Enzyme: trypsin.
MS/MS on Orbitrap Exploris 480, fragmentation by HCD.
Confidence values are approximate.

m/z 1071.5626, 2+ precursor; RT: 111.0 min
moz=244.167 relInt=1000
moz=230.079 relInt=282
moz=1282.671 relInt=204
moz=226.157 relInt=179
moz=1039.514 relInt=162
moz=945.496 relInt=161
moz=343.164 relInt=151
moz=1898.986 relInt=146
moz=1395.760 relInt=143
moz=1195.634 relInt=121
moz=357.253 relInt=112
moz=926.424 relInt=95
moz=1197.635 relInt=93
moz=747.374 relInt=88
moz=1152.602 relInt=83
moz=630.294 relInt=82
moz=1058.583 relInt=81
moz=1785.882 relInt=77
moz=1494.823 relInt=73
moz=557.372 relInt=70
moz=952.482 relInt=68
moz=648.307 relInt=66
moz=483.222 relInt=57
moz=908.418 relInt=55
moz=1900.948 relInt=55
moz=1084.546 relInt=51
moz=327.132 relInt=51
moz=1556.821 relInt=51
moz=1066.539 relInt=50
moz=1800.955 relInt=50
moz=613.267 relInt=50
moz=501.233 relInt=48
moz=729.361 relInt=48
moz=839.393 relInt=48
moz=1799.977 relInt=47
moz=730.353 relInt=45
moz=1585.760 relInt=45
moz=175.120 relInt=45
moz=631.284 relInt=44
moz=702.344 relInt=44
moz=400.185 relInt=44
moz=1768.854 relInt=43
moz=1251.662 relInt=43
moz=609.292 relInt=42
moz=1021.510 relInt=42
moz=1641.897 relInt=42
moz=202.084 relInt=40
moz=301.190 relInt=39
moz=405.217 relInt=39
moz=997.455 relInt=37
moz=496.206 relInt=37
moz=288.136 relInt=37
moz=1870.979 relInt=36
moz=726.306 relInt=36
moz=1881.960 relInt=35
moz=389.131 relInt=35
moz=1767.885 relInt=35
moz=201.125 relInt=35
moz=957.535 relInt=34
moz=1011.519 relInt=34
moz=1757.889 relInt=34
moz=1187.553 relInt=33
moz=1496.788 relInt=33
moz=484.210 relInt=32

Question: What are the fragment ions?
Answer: 244.167 y2, 357.253 y3, 557.372 y5, 945.496 y9, 1058.583 y10, 1195.634 y11, 1282.671 y12, 1395.760 y13, 1494.823 y14, 1641.897 y15, 1799.977 y17, 230.079 b2, 343.164 b3, 400.185 b4, 501.233 b5, 648.307 b6, 747.374 b7, 1084.546 b10, 1197.635 b11, 1585.760 b15, 1785.882 b17, 226.157 y2-H2O, 483.222 b5-H2O, 484.210 b5-NH3, 630.294 b6-H2O, 631.284 b6-NH3, 729.361 b7-H2O, 730.353 b7-NH3, 1066.539 b10-H2O, 1767.885 b17-H2O, 1768.854 b17-NH3, 202.084 a2, 1757.889 a17, 201.125 int(IS), 389.131 int(GSED), 405.217 int(GTFV)

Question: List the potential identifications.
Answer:
- NDIGTFVISHIGSEDSLLPK: very strong

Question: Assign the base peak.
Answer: For m/z 244.167, the assignment is y2: the last 2 residues (PK), charge 1+.

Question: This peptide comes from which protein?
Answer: Vitellogenin (VG, Q27309), residues 791 to 810; the same sequence is also encoded elsewhere (other genes: 1).

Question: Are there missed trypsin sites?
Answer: None.

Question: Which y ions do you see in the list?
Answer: y2, y3, y5, y9, y10, y11, y12, y13, y14, y15 and y17.